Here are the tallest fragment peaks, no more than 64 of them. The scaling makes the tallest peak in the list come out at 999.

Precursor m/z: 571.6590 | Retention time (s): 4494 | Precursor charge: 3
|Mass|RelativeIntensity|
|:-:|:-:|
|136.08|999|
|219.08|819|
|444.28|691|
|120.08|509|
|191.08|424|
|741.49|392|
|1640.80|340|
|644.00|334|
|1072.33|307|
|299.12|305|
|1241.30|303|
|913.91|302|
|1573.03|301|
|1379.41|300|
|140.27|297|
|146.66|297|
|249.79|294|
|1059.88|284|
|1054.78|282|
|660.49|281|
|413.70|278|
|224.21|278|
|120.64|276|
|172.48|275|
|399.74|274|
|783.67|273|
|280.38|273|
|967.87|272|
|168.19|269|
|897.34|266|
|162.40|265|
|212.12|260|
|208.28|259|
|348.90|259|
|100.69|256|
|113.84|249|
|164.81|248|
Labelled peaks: 191.08 a2, 219.08 b2, 444.28 y4, 741.49 y7
Likeliest peptide: SMLPQAATTAIALPLSK
Match confidence: uncertain, 60%
Next best: other (uncertain, 40%)

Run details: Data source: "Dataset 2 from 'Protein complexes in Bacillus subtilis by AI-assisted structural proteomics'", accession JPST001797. Organism(s): Bacillus subtilis subsp. subtilis str. 168. Protein cleavage by trypsin. MS/MS acquired on Q Exactive HF.